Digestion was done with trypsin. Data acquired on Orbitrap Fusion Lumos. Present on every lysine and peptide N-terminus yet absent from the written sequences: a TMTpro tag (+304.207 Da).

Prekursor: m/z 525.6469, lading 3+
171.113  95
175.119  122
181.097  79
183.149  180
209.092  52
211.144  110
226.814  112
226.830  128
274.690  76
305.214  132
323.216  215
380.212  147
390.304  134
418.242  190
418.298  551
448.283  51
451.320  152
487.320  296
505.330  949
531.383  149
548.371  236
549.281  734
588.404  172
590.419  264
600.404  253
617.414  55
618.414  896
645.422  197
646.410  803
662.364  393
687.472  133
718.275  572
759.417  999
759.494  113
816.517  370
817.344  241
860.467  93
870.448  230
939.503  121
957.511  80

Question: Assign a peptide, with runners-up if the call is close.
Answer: ISLPTPIMSGVR, probability 0.99

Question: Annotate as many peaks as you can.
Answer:
175.119 → y1
183.149 → internal-LP-CO
211.144 → internal-LP
305.214 → cleaved tag
380.212 → y7++
390.304 → a1
418.242 → y4
418.298 → b1
487.320 → b2-H2O
505.330 → b2
549.281 → y5
590.419 → a3
600.404 → b3-H2O
618.414 → b3
662.364 → y6
759.417 → y7
816.517 → b5
860.467 → y8
939.503 → y9-H2O
957.511 → y9

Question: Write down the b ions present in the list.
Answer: b1, b2, b3 and b5.